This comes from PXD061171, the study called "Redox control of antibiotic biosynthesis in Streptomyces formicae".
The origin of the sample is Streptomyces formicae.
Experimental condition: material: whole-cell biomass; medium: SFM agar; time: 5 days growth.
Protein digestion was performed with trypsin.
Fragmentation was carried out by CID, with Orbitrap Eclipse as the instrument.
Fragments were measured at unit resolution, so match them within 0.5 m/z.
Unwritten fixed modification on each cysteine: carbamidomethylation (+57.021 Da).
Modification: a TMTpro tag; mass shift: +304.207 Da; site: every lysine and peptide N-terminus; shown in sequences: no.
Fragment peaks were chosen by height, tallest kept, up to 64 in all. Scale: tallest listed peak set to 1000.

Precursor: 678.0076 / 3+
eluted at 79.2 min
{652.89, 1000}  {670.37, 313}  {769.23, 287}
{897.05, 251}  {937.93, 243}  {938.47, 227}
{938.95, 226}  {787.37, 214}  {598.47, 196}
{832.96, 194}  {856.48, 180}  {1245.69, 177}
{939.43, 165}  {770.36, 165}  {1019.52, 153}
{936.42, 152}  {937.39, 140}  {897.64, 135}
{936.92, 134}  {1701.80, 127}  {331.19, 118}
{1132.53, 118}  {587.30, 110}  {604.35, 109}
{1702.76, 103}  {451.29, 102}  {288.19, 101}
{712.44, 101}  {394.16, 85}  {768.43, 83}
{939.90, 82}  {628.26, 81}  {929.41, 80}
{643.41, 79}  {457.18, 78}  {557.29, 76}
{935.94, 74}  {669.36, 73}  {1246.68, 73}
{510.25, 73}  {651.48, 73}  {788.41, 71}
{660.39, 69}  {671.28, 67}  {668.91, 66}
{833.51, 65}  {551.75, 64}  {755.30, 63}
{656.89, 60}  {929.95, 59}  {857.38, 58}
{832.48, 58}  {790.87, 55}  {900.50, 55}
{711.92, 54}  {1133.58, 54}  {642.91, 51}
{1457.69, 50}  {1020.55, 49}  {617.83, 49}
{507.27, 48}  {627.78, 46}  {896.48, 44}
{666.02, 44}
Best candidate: SYDWYLLPDEDRR
Certainty: 0.99
Monoisotopic mass: 2031.0022 Da
Share of listed intensity explained: 31%
Source protein: Coproheme decarboxylase (chdC, A0A291QIC1)
Protein's organism: Streptomyces formicae
Measured neutral mass: 2031.001 Da
Assignments:
{652.89, 1000}[unknown]  {670.37, 313}[b3]  {769.23, 287}[unknown]
{897.05, 251}[unknown]  {937.93, 243}[unknown]  {938.47, 227}[unknown]
{938.95, 226}[unknown]  {787.37, 214}[y6]  {598.47, 196}[unknown]
{832.96, 194}[unknown]  {856.48, 180}[b4]  {1245.69, 177}[b7]
{939.43, 165}[unknown]  {770.36, 165}[unknown]  {1019.52, 153}[b5]
{936.42, 152}[unknown]  {937.39, 140}[unknown]  {897.64, 135}[unknown]
{936.92, 134}[unknown]  {1701.80, 127}[b11]  {331.19, 118}[y2]
{1132.53, 118}[b6]  {587.30, 110}[unknown]  {604.35, 109}[unknown]
{1702.76, 103}[b11 isotope]  {451.29, 102}[unknown]  {288.19, 101}[y4^2]
{712.44, 101}[unknown]  {394.16, 85}[y6^2]  {768.43, 83}[unknown]
{939.90, 82}[unknown]  {628.26, 81}[unknown]  {929.41, 80}[b12^2]
{643.41, 79}[unknown]  {457.18, 78}[unknown]  {557.29, 76}[y4-H2O]
{935.94, 74}[unknown]  {669.36, 73}[unknown]  {1246.68, 73}[b7 isotope]
{510.25, 73}[b5^2]  {651.48, 73}[unknown]  {788.41, 71}[y6 isotope]
{660.39, 69}[unknown]  {671.28, 67}[b3 isotope]  {668.91, 66}[unknown]
{833.51, 65}[unknown]  {551.75, 64}[unknown]  {755.30, 63}[unknown]
{656.89, 60}[unknown]  {929.95, 59}[unknown]  {857.38, 58}[b4 isotope]
{832.48, 58}[unknown]  {790.87, 55}[unknown]  {900.50, 55}[y7]
{711.92, 54}[unknown]  {1133.58, 54}[b6 isotope]  {642.91, 51}[unknown]
{1457.69, 50}[b9]  {1020.55, 49}[b5 isotope]  {617.83, 49}[unknown]
{507.27, 48}[y8^2]  {627.78, 46}[unknown]  {896.48, 44}[unknown]
{666.02, 44}[unknown]